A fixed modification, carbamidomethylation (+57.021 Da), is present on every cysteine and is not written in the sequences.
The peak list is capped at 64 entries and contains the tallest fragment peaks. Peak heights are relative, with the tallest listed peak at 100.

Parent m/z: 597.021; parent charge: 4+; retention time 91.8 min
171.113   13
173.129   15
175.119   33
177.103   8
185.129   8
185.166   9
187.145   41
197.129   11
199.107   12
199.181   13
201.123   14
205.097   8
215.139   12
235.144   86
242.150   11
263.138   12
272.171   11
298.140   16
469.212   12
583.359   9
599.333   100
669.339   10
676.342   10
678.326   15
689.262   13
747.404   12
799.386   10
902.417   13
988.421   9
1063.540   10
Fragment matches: 175.119: y1; 272.171: y2; 599.333: y5; 678.326: y11++; 902.417: y15++; 988.421: y17++; 263.138: b2; 235.144: a2; 177.103: internal FG-CO; 197.129: internal PV; 205.097: internal FG
Best candidate: VYFGDGDEFHMGFHFPVMPR
Assignment confidence: good, 90%
Calculated mass: 2384.0507 Da | Cleavages seen: 7 of 19 | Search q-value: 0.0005 | From protein: maltose alpha-D-glucosyltransferase (treS, Q1D652) | Measured neutral mass: 2384.055 Da

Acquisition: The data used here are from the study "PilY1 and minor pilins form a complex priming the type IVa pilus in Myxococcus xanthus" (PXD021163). Sample: Myxococcus xanthus DK 1622. Recorded for this sample: strain: DK1622 derivative. Enzymatic digestion was performed using trypsin. Instrument: Q Exactive.